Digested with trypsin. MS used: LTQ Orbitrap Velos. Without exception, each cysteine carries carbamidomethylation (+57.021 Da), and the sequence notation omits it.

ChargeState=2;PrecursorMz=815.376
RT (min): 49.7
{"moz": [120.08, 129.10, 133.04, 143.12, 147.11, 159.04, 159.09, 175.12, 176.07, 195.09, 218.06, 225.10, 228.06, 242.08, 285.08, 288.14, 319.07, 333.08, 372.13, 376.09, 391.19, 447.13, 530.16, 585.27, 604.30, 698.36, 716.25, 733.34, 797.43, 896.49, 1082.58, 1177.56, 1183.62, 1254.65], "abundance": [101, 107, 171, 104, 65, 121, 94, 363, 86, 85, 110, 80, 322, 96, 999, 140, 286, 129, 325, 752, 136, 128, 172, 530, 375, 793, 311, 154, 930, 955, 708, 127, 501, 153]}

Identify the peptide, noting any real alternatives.
(+43.01)-DCGATWVVLGHSER
Est. probability: 90%

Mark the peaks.
896.49 is y8, 797.43 is y7, 698.36 is y6, 376.09 is b3, 1082.58 is y9, 585.27 is y5, 1183.62 is y10, 175.12 is y1, 716.25 is b6-H2O, 319.07 is b2, 530.16 is b5-H2O, 133.04 is C(cam) immonium, 1254.65 is y11, 288.14 is TW internal, 391.19 is y3, 447.13 is b4, 159.04 is b1, 218.06 is CG internal, 159.09 is W immonium, 195.09 is GH internal, 225.10 is HS internal

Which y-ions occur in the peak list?
y1, y3, y5, y6, y7, y8, y9, y10 and y11.

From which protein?
Triosephosphate isomerase (TPI1, P60174), residues 86 to 99.